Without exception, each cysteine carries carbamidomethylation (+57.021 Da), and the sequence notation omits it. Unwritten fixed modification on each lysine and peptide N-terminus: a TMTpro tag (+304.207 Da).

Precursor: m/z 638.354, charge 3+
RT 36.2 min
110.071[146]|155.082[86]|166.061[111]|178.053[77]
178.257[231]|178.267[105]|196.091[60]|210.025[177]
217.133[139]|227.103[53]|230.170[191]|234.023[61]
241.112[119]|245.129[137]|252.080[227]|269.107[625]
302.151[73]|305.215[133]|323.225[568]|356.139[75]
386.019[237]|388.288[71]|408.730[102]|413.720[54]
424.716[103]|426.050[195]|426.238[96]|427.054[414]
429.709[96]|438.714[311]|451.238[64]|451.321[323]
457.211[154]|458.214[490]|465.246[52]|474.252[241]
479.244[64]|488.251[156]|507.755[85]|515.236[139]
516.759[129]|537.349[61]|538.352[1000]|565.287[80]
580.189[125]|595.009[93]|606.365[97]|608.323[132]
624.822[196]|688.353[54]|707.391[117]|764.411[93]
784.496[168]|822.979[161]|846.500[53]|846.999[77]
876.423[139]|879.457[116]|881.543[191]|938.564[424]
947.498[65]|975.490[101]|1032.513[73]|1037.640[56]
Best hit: MHSSEVGPFVSK
Match probability: 99%
Mods: only the fixed ones | Chemical formula: C73[13C]14H139N17[15N]4O24S | Source protein: Methylglutaconyl-CoA hydratase, mitochondrial (Auh, Q9JLZ3) | Position in protein: 124-135 | Residues whose order the peaks leave open: M1-E5, F9-V10
Explained peaks:
110.071 imm. H
302.151 internal GPF
305.215 cleaved tag
429.709 b5-H2O^2
438.714 b5^2
451.321 y1
479.244 b6-H2O^2
488.251 b6^2
507.755 b7-H2O^2
516.759 b7^2
538.352 y2
565.287 b8^2
688.353 b10^2
784.496 y4
876.423 b5
881.543 y5
938.564 y6
947.498 a6
975.490 b6
1032.513 b7
1037.640 y7

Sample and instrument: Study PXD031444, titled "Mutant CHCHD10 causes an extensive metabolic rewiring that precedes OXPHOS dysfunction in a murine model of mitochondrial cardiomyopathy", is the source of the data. Source species: Mus musculus. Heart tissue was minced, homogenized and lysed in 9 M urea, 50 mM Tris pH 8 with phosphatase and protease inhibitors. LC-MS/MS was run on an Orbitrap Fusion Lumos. The sample: material: heart. Enzymatic digestion was performed using trypsin. Instrument: Orbitrap Fusion Lumos; fragmentation: HCD.